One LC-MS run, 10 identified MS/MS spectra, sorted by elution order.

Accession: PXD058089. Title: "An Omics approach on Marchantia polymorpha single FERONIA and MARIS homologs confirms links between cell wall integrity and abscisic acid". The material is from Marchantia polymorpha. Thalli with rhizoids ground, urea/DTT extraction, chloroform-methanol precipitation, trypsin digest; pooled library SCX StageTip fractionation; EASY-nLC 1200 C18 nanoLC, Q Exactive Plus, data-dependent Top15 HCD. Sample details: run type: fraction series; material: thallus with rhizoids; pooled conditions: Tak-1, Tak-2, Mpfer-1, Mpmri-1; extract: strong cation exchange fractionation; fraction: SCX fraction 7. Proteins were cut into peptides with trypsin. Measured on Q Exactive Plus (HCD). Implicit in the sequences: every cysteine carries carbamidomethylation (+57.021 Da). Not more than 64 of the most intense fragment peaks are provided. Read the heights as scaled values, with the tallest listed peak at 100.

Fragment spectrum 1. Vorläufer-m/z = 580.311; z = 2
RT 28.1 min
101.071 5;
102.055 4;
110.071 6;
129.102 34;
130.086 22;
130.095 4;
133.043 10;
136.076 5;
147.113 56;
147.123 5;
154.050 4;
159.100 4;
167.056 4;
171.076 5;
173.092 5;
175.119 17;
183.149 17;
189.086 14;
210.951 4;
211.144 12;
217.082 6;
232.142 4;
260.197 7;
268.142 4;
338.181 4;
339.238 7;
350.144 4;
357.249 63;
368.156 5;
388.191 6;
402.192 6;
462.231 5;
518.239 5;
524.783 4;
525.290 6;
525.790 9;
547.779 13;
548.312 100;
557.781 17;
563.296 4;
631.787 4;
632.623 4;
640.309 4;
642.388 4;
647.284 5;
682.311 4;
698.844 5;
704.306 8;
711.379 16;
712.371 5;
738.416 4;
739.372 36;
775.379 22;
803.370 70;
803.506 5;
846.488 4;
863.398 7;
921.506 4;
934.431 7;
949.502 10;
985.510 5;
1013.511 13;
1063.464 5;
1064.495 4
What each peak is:
147.113  y1 +K
260.197  y2 +L
357.249  y3 +P
642.388  y6 +EGV
518.239  b4
647.284  b5 +E
704.306  b6 +G
803.370  b7 +V
402.192  b7++
1013.511  b9 +PL
129.102  y1-H2O
130.086  y1-NH3
339.238  y3-H2O
640.309  b6-CH4SO
739.372  b7-CH4SO
775.379  a7
985.510  a9
548.312  prec-CH4SO++
102.055  immonium E
Peptide: VRM[+15.9949]DEGVPLK [0.99]

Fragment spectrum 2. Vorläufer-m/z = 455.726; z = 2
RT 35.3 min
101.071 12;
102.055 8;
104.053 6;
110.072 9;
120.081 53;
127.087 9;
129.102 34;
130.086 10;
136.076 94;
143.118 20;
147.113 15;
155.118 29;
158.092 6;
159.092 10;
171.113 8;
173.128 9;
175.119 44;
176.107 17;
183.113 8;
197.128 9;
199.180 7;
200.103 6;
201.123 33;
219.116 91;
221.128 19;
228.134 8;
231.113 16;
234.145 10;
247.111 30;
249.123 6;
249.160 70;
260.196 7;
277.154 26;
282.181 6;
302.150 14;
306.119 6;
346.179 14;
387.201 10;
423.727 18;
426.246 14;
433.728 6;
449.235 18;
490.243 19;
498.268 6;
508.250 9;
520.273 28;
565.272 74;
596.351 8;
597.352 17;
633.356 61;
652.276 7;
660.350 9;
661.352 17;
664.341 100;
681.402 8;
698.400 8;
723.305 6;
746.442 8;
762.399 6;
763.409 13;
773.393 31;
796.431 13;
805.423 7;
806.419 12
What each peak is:
175.119  y1 +R
508.250  y4 +GFE
565.272  y5 +G
664.341  y6 +V
763.409  y7 +V
247.111  b2 +M[+15.9949]V
346.179  b3 +V
158.092  y1-NH3
490.243  y4-H2O
183.113  b2-CH4SO
282.181  b3-CH4SO
219.116  a2
423.727  prec-CH4SO++
102.055  immonium E
104.053  immonium M
120.081  immonium F
Peptide: M[+15.9949]VVGGFER [0.99]

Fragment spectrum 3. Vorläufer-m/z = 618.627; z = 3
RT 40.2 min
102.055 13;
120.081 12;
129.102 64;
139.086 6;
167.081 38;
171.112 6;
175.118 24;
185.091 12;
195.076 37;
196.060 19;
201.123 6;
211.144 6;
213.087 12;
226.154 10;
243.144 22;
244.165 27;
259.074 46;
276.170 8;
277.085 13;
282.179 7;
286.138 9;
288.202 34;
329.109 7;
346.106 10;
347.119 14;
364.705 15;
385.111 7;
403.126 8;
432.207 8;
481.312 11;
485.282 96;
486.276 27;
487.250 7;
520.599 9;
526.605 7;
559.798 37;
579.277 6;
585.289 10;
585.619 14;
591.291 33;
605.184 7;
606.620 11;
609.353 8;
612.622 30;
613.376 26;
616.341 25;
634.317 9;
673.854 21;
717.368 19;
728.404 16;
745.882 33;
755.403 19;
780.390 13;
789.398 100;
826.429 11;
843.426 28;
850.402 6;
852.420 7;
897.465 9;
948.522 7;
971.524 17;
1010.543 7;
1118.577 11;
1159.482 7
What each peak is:
175.118  y1 +R
485.282  y4 +PVN
243.144  y4++
613.376  y5 +K
728.404  y6 +D
364.705  y6++
843.426  y7 +D
971.524  y8 +K
559.798  y9++ +F
616.341  y10++ +I
673.854  y11++ +D
717.368  y12++ +S
745.882  y13++ +G
789.398  y14++ +S
277.085  b2 +EM[+15.9949]
780.390  y14-H2O++
213.087  b2-CH4SO
259.074  b2-H2O
346.106  b3-H2O
403.126  b4-H2O
605.184  b6-H2O
102.055  a1
612.622  prec-H2O+++
226.154  KP internal
276.170  FK internal
347.119  SGSD internal
487.250  KDDK internal
120.081  immonium F
Peptide: EM[+15.9949]SGSDIFKDDKPVNR [0.99]

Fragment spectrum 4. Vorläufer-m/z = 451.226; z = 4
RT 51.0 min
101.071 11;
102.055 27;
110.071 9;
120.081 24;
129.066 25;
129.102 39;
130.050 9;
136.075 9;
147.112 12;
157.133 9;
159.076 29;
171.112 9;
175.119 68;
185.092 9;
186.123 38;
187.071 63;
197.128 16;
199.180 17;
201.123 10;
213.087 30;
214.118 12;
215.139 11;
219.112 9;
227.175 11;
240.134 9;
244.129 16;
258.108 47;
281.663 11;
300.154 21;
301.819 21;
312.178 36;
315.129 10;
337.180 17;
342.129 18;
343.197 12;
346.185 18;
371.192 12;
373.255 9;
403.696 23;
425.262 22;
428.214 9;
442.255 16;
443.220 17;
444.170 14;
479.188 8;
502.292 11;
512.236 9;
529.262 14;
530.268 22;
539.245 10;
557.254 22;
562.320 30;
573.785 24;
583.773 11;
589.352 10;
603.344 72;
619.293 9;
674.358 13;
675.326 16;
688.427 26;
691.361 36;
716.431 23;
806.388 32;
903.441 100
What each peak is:
175.119  y1 +R
312.178  y2 +H
425.262  y3 +L
562.320  y4 +H
281.663  y4++
691.361  y5 +E
346.185  y5++
806.388  y6 +D
403.696  y6++
903.441  y7 +P
301.819  y7+++
530.268  y9++ +GV
573.785  y10++ +S
129.066  b2 +AG
258.108  b3 +E
371.192  b4 +I
428.214  b5 +G
557.254  b6 +E
337.180  y5-H2O++
443.220  y7-H2O++
539.245  b6-H2O
101.071  a2
343.197  a4
529.262  a6
159.076  GE-CO internal
171.112  IG internal
185.092  PD-CO internal
187.071  GE internal
197.128  VP internal
213.087  PD internal
244.129  VSG internal
300.154  GEI internal
342.129  PDE internal
479.188  PDEH internal
102.055  immonium E
110.071  immonium H
Peptide: AGEIGEVSGVPDEHLHR [0.99]

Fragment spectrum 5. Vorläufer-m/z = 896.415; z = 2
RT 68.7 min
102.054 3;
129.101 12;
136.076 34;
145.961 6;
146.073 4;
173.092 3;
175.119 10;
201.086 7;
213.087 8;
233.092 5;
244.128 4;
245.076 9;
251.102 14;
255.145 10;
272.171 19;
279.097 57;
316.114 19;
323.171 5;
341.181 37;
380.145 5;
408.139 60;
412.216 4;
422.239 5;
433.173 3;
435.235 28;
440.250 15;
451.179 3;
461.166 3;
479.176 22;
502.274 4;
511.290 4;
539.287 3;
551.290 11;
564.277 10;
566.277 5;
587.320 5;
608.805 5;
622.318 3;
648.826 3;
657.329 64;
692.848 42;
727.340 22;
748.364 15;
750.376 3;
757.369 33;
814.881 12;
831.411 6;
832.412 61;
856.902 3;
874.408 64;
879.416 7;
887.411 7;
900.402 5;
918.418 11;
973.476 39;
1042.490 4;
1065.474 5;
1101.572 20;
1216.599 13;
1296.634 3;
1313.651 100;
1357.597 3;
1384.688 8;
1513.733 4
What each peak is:
175.119  y1 +R
272.171  y2 +P
435.235  y3 +Y
564.277  y4 +E
727.340  y5 +Y
874.408  y6 +F
973.476  y7 +V
1101.572  y8 +K
551.290  y8++
1216.599  y9 +D
608.805  y9++
1313.651  y10 +P
657.329  y10++
1384.688  y11 +A
692.848  y11++
1513.733  y12 +E
757.369  y12++
814.881  y13++ +D
279.097  b2 +YD
408.139  b3 +E
479.176  b4 +A
918.418  b8
1357.597  b11 +FYE
255.145  y2-NH3
1296.634  y10-NH3
748.364  y12-H2O++
461.166  b4-H2O
900.402  b8-H2O
251.102  a2
380.145  a3
451.179  a4
887.411  prec-H2O++
173.092  EA-CO internal
201.086  EA internal
213.087  PD internal
244.128  DK internal
245.076  DE internal
316.114  DEA internal
341.181  PDK internal
412.216  APDK internal
440.250  PDKV internal
587.320  PDKVF internal
750.376  PDKVFY internal
102.054  immonium E
136.076  immonium Y
Peptide: YDEAPDKVFYEYPR [0.99]

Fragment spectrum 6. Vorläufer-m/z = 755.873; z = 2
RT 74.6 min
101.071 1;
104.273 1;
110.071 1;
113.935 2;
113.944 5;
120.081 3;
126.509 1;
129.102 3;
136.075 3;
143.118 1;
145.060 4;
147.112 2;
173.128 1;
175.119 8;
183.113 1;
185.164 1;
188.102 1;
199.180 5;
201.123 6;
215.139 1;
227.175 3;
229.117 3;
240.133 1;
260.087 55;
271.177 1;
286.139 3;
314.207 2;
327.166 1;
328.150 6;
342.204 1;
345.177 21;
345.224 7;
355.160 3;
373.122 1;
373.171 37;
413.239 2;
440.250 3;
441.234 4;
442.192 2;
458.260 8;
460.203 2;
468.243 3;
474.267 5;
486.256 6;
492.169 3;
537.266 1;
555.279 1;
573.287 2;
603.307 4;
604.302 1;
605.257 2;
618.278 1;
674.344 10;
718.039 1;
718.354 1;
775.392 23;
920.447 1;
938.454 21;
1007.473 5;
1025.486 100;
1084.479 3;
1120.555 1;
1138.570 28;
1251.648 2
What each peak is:
175.119  y1 +R
345.224  y3 +GI
474.267  y4 +E
603.307  y5 +E
674.344  y6 +A
775.392  y7 +T
938.454  y8 +Y
1025.486  y9 +S
1138.570  y10 +I
1251.648  y11 +L
145.060  b2 +SG
260.087  b3 +D
373.171  b4 +L
486.256  b5 +I
573.287  b6 +S
271.177  y2-NH3
920.447  y8-H2O
1007.473  y9-H2O
1120.555  y10-H2O
355.160  b4-H2O
468.243  b5-H2O
555.279  b6-H2O
345.177  a4
458.260  a5
173.128  IS-CO internal
183.113  IS-H2O internal
199.180  LI-CO internal
201.123  IS internal
227.175  LI internal
229.117  DL internal
286.139  GDL internal
314.207  LIS internal
342.204  DLI internal
136.075  immonium Y
Peptide: SGDLISYTAEEGIR [0.99]

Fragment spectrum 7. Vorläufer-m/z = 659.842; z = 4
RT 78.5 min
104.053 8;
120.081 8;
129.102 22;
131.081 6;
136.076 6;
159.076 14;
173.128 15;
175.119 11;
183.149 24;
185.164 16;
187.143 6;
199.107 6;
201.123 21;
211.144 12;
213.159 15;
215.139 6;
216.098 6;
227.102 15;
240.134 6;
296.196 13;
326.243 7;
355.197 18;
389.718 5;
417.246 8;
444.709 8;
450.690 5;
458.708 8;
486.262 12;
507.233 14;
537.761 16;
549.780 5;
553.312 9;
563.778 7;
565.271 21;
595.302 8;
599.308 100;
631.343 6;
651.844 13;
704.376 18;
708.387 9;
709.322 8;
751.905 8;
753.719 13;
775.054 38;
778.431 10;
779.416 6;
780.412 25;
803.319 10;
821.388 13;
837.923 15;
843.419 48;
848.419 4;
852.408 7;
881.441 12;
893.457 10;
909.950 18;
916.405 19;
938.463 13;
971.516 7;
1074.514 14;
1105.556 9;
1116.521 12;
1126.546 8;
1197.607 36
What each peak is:
175.119  y1 +R
417.246  y3 +LE
631.343  y5 +VD
843.419  y7 +PD
971.516  y8 +K
486.262  y8++
1197.607  y10 +PE
599.308  y10++
704.376  y12++ +PI
775.054  y20+++
201.123  b2 +IS
1116.521  b10
296.196  b3-H2O
173.128  a2
183.149  IP-CO internal
199.107  PE-CO internal
211.144  IP internal
227.102  PE internal
355.197  PEK internal
104.053  immonium M
Peptide: ISIPM[+15.9949]DKEGEIPIPEKPDVDLER [0.90]

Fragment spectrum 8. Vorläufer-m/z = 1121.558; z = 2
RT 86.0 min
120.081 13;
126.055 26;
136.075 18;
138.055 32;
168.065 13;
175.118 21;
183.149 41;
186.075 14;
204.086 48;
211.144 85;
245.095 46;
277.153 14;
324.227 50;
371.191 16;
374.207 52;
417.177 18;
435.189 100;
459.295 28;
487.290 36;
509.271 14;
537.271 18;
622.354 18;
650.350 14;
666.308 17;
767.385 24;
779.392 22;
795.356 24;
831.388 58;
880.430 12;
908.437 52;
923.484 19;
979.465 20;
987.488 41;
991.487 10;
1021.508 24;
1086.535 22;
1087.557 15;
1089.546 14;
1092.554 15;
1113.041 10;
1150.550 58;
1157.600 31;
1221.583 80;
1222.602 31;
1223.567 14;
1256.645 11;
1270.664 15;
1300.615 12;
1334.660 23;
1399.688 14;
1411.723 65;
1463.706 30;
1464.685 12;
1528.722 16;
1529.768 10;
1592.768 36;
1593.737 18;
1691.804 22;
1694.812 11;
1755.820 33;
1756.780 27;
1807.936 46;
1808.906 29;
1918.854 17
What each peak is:
435.189  y4
831.388  y8
987.488  y9 +R
1150.550  y10 +Y
1221.583  y11 +A
1334.660  y12 +I
1463.706  y13 +E
1592.768  y14 +E
1755.820  y15 +Y
1918.854  y16 +Y
211.144  b2 +LP
324.227  b3 +L
487.290  b4 +Y
650.350  b5 +Y
779.392  b6 +E
908.437  b7 +E
1021.508  b8 +I
1092.554  b9 +A
1411.723  b11 +YR
1807.936  b15
371.191  y4-CH4SO
417.177  y4-H2O
767.385  y8-CH4SO
923.484  y9-CH4SO
183.149  a2
459.295  a4
622.354  a5
1113.041  prec-NH3++
245.095  PM[+15.9949] internal
277.153  LY internal
374.207  PLY internal
537.271  PLYY internal
666.308  PLYYE internal
795.356  PLYYEE internal
136.075  immonium Y
Peptide: LPLYYEEIAYRPGLEPM[+15.9949]TA [0.99]

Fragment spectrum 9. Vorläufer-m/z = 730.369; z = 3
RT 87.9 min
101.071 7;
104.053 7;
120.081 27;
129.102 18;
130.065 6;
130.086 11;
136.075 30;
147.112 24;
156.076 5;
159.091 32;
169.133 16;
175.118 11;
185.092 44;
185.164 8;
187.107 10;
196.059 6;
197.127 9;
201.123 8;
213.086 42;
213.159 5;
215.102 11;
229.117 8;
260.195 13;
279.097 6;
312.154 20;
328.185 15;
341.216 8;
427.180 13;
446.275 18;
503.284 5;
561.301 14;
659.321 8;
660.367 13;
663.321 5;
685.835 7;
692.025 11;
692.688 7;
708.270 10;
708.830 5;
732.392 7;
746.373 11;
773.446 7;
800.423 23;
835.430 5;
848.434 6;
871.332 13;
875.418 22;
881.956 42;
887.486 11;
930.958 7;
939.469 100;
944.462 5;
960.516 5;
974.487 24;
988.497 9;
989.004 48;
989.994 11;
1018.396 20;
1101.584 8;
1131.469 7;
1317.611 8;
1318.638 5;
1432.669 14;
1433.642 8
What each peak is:
147.112  y1 +K
260.195  y2 +L
446.275  y3 +W
561.301  y4 +D
660.367  y5 +V
773.446  y6 +L
887.486  y7 +N
800.423  y14++
881.956  y15++ +Y
939.469  y16++ +D
989.004  y17++ +V
692.025  y18+++ +P
213.086  b2 +DP
312.154  b3 +V
427.180  b4 +D
129.102  y1-H2O
130.086  y1-NH3
930.958  y16-NH3++
185.092  a2
169.133  PV-CO internal
185.164  LV-CO internal
187.107  VD-CO internal
197.127  PV internal
201.123  EV-CO internal
213.159  LV internal
215.102  VD internal
229.117  EV internal
279.097  DY internal
328.185  LVD internal
136.075  immonium Y
159.091  immonium W
Peptide: DPVDYSRPSGEVNLVDWLK [0.99]

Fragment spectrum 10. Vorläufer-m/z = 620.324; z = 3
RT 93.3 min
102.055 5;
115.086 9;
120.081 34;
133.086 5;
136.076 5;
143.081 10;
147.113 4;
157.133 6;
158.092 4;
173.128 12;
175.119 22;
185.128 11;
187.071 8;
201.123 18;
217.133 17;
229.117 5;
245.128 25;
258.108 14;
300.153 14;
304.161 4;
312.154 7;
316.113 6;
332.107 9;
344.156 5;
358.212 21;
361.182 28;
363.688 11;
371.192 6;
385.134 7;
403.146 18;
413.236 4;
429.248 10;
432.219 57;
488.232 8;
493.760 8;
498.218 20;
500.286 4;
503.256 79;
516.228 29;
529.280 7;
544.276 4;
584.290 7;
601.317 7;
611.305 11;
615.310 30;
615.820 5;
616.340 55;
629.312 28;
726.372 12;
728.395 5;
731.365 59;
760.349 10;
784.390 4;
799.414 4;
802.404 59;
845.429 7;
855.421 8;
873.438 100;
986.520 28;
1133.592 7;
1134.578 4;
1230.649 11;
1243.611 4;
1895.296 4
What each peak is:
175.119  y1 +R
304.161  y2 +E
361.182  y3 +G
432.219  y4 +A
503.256  y5 +A
616.340  y6 +L
731.365  y7 +D
802.404  y8 +A
493.760  y10++ +LA
1133.592  y11 +F
1230.649  y12 +P
615.820  y12++
201.123  b2 +IS
516.228  b5 +EDA
629.312  b6 +L
726.372  b7 +P
873.438  b8 +F
986.520  b9 +L
1243.611  b12 +AAD
158.092  y1-NH3
344.156  y3-NH3
784.390  y8-H2O
312.154  b3-H2O
498.218  b5-H2O
611.305  b6-H2O
855.421  b8-H2O
173.128  a2
488.232  a5
601.317  a6
115.086  AA-CO internal
143.081  AA internal
157.133  AL-CO internal
185.128  AL internal
187.071  DA internal
217.133  PF-CO internal
229.117  DL internal
245.128  PF internal
258.108  AAD internal
300.153  DAL internal
316.113  EDA internal
332.107  SED internal
358.212  LPF internal
371.192  LAAD internal
403.146  SEDA internal
429.248  ALPF internal
500.286  PFLAA internal
615.310  PFLAAD internal
102.055  immonium E
120.081  immonium F
Peptide: ISEDALPFLAADLAAGER [0.99]